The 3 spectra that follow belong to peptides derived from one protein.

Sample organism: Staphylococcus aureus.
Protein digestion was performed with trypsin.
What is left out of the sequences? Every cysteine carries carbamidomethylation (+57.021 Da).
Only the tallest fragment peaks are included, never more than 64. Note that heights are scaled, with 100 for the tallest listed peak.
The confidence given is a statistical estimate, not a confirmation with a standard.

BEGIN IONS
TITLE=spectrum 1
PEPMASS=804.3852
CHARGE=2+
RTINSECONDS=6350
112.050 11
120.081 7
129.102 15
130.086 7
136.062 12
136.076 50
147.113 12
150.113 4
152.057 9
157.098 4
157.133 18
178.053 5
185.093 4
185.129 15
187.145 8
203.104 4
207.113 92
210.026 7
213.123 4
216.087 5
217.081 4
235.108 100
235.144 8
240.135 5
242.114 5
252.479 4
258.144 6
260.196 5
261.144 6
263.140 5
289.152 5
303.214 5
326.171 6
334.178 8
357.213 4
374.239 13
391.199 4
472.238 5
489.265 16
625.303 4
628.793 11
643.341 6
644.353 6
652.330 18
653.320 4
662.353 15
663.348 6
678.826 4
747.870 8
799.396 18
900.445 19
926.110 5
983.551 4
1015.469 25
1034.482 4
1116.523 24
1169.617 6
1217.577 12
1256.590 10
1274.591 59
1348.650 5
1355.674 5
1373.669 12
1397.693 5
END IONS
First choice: AYVGTTDTFYDNIK (0.99)
Matched peaks: 235.108 = b2, 207.113 = a2, 1274.591 = y11, 136.076 = immonium Y, 1015.469 = y8, 1116.523 = y9, 900.445 = y7, 652.330 = y5, 799.396 = y6, 489.265 = y4, 129.102 = y1-18, 374.239 = y3, 1373.669 = y12, 147.113 = y1, 1217.577 = y10, 628.793 = y11-18^2+, 1256.590 = y11-18, 235.144 = YV-28 internal, 334.178 = b3, 120.081 = immonium F, 130.086 = y1-17, 258.144 = VGT internal, 263.140 = YV internal, 472.238 = y4-17, 1355.674 = y12-18, 240.135 = VGT-18 internal, 260.196 = y2, 157.098 = VG internal, 391.199 = b4, 185.093 = TT-18 internal, 678.826 = y12-17^2+, 203.104 = TT internal, 357.213 = y3-17, 217.081 = TD internal

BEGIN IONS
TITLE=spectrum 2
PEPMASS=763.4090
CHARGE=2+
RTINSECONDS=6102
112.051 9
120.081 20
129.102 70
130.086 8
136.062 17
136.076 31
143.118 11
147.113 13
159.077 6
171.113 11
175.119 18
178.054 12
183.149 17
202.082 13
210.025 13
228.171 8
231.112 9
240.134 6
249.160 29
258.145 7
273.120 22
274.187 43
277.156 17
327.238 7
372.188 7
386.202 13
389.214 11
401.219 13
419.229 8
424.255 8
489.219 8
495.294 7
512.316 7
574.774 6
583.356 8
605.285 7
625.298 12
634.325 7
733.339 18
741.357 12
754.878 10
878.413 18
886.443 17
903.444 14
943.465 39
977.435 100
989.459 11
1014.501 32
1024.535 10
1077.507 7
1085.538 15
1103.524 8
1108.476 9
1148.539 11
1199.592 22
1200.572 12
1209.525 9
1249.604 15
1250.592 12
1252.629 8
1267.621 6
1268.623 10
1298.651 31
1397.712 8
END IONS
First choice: KVVNAAGPWVDDVR (0.99)
Matched peaks: 274.187 = y2, 943.465 = y8, 1014.501 = y9, 1298.651 = y12, 1199.592 = y11, 175.119 = y1, 886.443 = y7, 1085.538 = y10, 389.214 = y3, 583.356 = b6, 424.255 = b4-17, 1397.712 = y13, 1252.629 = b12, 228.171 = b2, 372.188 = y3-17, 495.294 = b5-17, 512.316 = b5, 327.238 = b3
Probably mixed in: YLTAAQHGFFNEK [z=2] - 147.113 = y1, 277.156 = b2, 741.357 = y6, 878.413 = y7, 1077.507 = y9, 1249.604 = y11, 1250.592 = b11

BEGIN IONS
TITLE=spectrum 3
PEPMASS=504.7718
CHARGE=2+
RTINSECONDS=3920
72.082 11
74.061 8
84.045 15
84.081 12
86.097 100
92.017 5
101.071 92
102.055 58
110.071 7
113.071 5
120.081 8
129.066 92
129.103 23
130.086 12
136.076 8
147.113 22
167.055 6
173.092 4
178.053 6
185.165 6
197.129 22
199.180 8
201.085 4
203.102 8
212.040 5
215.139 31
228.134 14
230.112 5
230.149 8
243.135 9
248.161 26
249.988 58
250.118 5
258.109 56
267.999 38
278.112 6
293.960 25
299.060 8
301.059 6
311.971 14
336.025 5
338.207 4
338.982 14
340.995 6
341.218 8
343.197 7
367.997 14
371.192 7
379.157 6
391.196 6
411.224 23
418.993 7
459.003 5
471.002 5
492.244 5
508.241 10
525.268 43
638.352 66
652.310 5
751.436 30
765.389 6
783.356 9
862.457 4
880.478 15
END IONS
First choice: GAEIINYTK (0.99)
Matched peaks: 86.097 = immonium L/I, 129.066 = b2, 101.071 = a2, 638.352 = y5, 102.055 = immonium E, 258.109 = b3, 525.268 = y4, 215.139 = EI-28 internal, 751.436 = y6, 248.161 = y2, 411.224 = y3, 129.103 = y1-18, 147.113 = y1, 880.478 = y7, 84.045 = immonium E-18, 228.134 = IN internal, 130.086 = y1-17, 84.081 = immonium K-17, 508.241 = y4-17, 243.135 = EI internal, 74.061 = immonium T, 341.218 = IIN internal, 230.149 = y2-18, 136.076 = immonium Y, 343.197 = a4, 371.192 = b4, 391.196 = INY internal, 278.112 = NY internal, 230.112 = a3, 250.118 = NY-28 internal, 492.244 = INYT internal, 201.085 = AE internal, 173.092 = AE-28 internal

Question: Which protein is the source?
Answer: Aerobic glycerol-3-phosphate dehydrogenase (glpD, Q99UH2).

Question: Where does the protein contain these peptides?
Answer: GAEIINYTK (185-193), KVVNAAGPWVDDVR (225-238), AYVGTTDTFYDNIK (290-303).

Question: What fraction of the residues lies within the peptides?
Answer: Residues covered: 37; residues in the protein: 557; coverage: 7%.